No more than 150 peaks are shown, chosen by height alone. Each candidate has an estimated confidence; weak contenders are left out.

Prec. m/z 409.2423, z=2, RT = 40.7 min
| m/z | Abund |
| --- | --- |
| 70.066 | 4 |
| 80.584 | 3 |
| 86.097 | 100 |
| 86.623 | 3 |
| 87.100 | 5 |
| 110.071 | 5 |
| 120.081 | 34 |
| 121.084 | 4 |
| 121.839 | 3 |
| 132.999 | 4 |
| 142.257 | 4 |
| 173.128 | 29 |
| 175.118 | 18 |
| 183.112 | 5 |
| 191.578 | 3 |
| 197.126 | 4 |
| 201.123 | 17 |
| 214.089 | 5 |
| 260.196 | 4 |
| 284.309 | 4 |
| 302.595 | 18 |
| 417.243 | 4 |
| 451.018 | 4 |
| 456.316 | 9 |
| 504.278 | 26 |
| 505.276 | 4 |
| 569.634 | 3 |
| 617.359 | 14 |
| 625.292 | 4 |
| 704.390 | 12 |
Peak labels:
86.097	Imm-L/I
173.128	a_2
504.278	y_4
175.118	y_1
201.123	b_2
617.359	y_5
704.390	y_6
183.112	b_2-18
87.100	Imm-L/I iso1
505.276	y_4 iso1
What it could be:
#1 LSLTDLR: probable, 95%
Mods: none | Elemental formula: C35H64N10O12 | Calculated mass: 816.4705 Da | Mass error: -0.6 ppm | Explained intensity: 64% | Backbone bonds with an ion: 4 of 6 | From protein: Zn(2)-C6 fungal-type domain-containing protein (ASPBRDRAFT_119811, A0A1L9UR27) | Protein positions: 103-109 | Species: Aspergillus brasiliensis | Observed mass: 816.470 Da | Stretches of unproven order: T4-L6

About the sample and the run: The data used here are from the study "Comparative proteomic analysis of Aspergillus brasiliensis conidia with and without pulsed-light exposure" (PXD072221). The biological material was derived from Aspergillus brasiliensis CBS 101740. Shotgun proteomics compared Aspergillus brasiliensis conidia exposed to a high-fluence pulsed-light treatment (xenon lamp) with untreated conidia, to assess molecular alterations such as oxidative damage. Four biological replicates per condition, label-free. Sample conditions: strain: CBS 101740; material: conidia; treatment: untreated control; dose: 0 J/cm2. Peptides were generated by digestion with trypsin. Analysis was carried out on Q Exactive HF.